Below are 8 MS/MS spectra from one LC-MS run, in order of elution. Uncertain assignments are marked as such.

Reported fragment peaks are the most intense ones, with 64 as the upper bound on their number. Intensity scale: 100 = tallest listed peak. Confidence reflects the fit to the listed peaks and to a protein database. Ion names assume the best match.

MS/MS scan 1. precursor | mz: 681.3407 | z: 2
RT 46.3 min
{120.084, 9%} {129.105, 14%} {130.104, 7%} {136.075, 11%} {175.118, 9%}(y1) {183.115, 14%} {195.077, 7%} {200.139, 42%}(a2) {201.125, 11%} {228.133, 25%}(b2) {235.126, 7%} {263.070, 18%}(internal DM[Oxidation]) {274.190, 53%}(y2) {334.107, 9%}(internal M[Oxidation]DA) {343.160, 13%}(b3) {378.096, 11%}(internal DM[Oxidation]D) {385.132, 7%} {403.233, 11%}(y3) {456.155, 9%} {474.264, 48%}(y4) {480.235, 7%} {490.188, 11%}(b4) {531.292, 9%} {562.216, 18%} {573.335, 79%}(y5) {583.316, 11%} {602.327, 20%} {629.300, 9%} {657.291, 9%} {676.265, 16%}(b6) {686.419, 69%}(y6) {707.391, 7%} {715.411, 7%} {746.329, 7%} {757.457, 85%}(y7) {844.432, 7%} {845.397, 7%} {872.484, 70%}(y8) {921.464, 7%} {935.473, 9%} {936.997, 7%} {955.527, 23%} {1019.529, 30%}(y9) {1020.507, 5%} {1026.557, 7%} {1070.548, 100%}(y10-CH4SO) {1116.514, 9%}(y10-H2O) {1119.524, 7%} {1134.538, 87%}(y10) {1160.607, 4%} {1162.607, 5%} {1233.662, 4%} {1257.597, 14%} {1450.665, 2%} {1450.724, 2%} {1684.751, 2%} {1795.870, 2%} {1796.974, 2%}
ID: NLDM[Oxidation]DAIVAEVR 99%
Chemical formula: C56H96N16O21S
Precursor error: +0.9 ppm
Measured neutral mass: 1360.667 Da

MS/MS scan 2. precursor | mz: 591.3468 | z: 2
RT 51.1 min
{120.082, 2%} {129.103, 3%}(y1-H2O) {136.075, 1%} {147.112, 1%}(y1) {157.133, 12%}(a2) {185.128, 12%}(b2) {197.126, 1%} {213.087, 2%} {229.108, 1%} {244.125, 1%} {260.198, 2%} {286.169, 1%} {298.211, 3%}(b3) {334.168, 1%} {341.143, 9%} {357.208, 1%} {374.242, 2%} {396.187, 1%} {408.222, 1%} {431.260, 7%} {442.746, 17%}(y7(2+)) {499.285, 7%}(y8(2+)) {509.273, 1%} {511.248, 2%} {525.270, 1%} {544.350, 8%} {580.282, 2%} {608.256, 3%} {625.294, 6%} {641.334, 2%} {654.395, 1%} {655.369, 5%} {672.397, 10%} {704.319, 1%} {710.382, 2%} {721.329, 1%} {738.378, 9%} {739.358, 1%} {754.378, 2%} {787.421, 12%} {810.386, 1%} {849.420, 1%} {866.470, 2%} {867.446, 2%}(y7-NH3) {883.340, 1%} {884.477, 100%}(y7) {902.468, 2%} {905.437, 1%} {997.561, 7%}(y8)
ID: LAIIKC[Carbamidomethyl]QAHK 75%
Measured neutral mass: 1180.679 Da

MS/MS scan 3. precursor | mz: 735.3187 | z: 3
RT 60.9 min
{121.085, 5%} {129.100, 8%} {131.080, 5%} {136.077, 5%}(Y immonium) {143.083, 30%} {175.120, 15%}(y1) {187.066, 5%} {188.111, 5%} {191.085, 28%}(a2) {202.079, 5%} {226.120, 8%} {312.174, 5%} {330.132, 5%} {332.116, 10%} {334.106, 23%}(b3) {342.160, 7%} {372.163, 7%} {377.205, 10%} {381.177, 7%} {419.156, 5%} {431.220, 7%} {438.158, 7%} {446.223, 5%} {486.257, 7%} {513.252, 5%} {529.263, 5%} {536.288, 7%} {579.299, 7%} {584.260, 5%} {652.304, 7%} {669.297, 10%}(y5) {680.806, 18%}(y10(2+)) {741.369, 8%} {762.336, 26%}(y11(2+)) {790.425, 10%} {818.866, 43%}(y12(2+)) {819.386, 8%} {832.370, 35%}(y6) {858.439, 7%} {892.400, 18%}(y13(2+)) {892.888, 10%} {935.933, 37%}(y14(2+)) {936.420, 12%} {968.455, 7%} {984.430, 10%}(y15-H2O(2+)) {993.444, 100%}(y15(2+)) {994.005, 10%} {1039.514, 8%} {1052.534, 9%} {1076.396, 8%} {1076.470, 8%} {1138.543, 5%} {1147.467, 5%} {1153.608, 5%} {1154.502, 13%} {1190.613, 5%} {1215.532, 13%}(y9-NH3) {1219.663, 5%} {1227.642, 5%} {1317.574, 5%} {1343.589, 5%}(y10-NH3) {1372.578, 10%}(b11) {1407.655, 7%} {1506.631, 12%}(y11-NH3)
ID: SMDSFLYQREDYYEAMR 99%
Chemical formula: C96H138N24O32S2
Precursor error: -0.3 ppm
Measured neutral mass: 2202.934 Da

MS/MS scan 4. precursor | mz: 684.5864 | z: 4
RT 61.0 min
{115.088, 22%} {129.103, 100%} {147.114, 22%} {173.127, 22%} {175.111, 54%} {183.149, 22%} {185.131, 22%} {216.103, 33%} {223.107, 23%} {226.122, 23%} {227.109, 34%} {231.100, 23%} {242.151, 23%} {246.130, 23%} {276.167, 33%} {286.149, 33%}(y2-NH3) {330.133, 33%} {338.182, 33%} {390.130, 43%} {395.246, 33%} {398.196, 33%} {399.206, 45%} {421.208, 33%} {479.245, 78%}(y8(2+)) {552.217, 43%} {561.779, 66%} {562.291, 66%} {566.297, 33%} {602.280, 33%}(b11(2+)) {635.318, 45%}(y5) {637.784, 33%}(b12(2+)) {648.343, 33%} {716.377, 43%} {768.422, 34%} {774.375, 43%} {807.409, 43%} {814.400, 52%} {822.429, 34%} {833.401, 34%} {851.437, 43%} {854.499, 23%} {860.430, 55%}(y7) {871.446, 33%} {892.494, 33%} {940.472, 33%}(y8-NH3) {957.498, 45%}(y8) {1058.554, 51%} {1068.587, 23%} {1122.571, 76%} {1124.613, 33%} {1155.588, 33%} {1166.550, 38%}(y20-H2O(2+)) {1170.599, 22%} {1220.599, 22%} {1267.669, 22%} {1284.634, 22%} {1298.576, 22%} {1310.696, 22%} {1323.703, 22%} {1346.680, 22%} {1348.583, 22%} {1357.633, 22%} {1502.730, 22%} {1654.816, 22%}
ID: KAGEDM[Oxidation]HTIGFAIYEVPPQFQGQR 60%
Measured neutral mass: 2734.316 Da

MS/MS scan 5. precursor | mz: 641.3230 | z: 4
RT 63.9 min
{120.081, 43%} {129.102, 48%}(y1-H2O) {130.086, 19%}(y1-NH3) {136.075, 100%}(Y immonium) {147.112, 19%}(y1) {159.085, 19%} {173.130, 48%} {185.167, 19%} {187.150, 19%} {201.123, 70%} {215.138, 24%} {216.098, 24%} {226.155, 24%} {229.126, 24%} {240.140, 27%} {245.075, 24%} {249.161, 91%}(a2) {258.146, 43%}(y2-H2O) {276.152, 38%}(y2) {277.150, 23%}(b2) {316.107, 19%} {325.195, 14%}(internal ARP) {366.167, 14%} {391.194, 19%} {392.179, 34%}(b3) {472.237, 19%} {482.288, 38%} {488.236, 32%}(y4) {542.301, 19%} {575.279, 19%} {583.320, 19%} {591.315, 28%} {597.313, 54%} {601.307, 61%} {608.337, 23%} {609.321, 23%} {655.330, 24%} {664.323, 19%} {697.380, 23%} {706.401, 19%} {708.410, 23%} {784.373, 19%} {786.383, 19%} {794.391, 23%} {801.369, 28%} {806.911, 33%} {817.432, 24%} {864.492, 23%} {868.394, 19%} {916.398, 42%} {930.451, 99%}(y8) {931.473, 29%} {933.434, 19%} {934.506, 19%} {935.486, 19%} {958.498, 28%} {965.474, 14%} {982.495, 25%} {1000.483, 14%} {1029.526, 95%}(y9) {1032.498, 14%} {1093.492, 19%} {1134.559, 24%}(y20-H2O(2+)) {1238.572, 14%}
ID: YLDIPKM[Oxidation]LDAEDIVNTARPDEK 90%
Chemical formula: C111H180N28O39S
Precursor error: -2.1 ppm
Measured neutral mass: 2561.263 Da

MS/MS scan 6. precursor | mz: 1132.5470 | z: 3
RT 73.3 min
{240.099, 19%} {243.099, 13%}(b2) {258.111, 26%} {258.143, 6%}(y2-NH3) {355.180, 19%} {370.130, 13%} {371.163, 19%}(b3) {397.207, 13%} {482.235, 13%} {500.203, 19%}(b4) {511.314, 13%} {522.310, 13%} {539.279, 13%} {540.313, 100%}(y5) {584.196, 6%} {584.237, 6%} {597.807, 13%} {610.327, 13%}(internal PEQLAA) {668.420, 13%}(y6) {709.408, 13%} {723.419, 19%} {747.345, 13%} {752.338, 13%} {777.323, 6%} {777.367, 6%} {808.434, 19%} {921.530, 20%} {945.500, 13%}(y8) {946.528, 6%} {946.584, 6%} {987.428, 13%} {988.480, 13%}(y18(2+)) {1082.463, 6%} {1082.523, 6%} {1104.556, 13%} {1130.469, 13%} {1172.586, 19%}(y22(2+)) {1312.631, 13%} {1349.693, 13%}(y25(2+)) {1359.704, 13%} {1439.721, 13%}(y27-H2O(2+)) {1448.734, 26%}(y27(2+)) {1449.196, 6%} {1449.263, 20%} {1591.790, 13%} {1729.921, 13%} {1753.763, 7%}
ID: [Acetyl]-AEQEPTPEQLAAIAAENENSESVNYKPPAQK 90%
Chemical formula: C145H227N39O55
Precursor error: +0.8 ppm
Measured neutral mass: 3394.619 Da

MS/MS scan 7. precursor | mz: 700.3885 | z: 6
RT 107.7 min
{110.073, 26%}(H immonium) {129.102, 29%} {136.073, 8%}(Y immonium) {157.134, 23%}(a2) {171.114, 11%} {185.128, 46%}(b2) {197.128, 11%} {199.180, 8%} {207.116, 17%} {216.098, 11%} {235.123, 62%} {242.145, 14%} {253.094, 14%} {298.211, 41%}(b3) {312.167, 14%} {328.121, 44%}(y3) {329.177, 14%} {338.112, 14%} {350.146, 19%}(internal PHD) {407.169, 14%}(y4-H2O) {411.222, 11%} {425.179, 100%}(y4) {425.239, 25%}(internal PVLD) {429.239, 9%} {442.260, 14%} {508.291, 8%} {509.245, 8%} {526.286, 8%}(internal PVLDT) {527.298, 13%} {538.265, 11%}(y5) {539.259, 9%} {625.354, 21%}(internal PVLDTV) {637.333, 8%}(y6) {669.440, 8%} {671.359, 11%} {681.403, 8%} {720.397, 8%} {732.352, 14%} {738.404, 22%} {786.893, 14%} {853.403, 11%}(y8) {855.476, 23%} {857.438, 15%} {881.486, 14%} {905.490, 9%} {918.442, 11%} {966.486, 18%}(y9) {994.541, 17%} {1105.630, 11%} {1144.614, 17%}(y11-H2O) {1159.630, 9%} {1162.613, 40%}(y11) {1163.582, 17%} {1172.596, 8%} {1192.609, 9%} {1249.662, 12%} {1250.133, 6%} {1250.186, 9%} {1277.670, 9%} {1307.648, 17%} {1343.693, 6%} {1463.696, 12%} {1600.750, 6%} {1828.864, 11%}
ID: LALLGAYGHYLRPYVGEHLDKVITNIKPVLDTVLPHDG 60%
Measured neutral mass: 4196.287 Da

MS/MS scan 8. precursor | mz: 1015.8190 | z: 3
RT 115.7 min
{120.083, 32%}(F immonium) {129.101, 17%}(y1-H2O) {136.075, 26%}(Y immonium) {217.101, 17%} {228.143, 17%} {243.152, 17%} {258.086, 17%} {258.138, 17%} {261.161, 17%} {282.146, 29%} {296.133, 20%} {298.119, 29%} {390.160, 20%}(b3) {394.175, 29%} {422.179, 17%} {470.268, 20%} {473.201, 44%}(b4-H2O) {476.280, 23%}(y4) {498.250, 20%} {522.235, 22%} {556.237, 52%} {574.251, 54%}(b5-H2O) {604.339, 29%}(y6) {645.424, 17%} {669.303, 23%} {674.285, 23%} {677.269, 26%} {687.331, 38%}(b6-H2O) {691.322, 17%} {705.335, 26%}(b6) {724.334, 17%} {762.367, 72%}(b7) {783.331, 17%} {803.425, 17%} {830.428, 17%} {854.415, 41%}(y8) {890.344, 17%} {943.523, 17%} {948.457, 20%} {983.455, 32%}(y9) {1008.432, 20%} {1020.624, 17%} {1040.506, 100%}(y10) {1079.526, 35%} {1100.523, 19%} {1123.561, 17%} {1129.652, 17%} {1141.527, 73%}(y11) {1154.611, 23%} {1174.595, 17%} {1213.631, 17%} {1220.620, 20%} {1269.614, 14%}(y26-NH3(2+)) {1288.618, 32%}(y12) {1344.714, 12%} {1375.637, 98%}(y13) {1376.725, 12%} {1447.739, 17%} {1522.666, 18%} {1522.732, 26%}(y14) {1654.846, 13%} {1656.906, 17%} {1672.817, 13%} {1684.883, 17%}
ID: [Acetyl]-SYPTTLGLIGGGGGSYFSFTGEYSGASLEK 90%
Chemical formula: C138H201N31O47
Precursor error: +2.0 ppm
Measured neutral mass: 3044.435 Da

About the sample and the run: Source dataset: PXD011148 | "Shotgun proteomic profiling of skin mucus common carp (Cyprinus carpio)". Sampled organism(s): Cyprinus carpio. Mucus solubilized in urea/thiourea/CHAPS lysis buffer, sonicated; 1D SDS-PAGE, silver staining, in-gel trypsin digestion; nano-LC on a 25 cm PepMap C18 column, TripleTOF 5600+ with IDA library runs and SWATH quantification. The sample: material: skin mucus; treatment: non-exposed control; group: non-exposed control. Protein digestion was performed with trypsin. Recorded on TripleTOF 5600.